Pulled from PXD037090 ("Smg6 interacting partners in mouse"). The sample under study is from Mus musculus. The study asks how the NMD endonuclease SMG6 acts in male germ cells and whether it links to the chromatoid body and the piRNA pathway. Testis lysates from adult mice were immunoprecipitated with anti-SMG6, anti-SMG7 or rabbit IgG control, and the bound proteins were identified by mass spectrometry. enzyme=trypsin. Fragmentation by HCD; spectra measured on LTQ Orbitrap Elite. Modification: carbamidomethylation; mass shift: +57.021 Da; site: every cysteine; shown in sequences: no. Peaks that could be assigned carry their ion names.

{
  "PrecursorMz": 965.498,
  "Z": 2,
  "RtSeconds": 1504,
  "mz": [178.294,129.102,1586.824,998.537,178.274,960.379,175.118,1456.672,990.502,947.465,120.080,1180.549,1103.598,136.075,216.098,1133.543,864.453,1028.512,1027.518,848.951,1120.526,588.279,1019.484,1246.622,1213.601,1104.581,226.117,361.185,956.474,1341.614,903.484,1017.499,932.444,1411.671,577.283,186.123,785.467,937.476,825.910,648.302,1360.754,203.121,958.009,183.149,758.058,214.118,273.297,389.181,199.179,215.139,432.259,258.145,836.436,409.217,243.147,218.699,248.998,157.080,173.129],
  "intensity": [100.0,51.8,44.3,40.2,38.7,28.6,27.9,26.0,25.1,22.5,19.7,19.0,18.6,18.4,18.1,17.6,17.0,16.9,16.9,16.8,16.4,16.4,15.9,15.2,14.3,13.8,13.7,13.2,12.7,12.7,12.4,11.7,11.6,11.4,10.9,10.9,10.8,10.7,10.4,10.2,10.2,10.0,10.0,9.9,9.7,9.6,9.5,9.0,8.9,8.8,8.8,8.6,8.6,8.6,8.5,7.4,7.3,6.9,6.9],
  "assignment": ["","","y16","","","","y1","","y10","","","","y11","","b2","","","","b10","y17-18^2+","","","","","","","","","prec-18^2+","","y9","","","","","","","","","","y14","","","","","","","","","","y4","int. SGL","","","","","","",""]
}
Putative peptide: TNQPESGLLSAASLEIGSR
ID confidence: probable
Also possible: n/a
PTMs: none | Formula: C80H136N24O31 | Theoretical neutral mass: 1928.9803 Da | Explained intensity: 22% | Cleavages seen: 8 of 18 | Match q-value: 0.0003 | Organism: Mus musculus